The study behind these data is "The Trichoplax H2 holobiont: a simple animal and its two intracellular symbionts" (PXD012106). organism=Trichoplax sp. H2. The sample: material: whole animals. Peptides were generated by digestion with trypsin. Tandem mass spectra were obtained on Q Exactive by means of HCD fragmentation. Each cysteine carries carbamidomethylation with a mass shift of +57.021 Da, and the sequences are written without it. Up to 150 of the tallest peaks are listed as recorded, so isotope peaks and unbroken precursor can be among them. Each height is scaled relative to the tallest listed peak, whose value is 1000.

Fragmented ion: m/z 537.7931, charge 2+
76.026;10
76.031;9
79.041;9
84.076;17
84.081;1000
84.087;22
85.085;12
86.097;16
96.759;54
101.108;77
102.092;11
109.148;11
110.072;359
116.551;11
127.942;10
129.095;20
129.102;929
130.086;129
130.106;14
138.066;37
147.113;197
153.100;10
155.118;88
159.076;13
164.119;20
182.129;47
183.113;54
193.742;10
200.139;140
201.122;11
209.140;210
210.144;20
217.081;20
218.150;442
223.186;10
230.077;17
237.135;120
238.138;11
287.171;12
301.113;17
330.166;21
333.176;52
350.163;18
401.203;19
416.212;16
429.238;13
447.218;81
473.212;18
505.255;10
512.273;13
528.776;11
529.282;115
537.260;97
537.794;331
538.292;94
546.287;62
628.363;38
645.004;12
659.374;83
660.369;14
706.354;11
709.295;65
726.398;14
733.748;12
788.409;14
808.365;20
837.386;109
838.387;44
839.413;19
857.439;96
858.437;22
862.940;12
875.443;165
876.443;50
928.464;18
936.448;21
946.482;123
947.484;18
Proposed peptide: KASELVNDAK (99%)
Modified residues: none; Theoretical neutral mass: 1073.5717 Da; Precursor mass error: -0.0 ppm; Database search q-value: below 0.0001; Protein match: V-type proton ATPase subunit G (TRIADDRAFT_63629, B3RND3); Location: 17-26; Precursor neutral mass: 1073.572 Da
Peak labels: 147.113 y1, 218.150 y2, 333.176 y3, 447.218 y4, 546.287 y5, 659.374 y6, 788.409 y7, 875.443 y8, 946.482 y9, 200.139 b2, 287.171 b3, 416.212 b4, 628.363 b6, 857.439 b8, 928.464 b9, 129.102 y1-H2O, 130.086 y1-NH3, 201.122 y2-NH3, 182.129 b2-H2O, 183.113 b2-NH3, 512.273 b5-NH3, 839.413 b8-H2O, 101.108 a1, 529.282 prec-NH3^2, 537.794 prec^2, 301.113 int NDA, 330.166 int SEL, 401.203 int ASEL, 84.081 immonium K-NH3, 86.097 immonium L/I, 85.085 immonium K-NH3 isotope, 130.106 y1-H2O isotope, 538.292 prec^2 isotope, 858.437 b8 isotope, 876.443 y8 isotope, 947.484 y9 isotope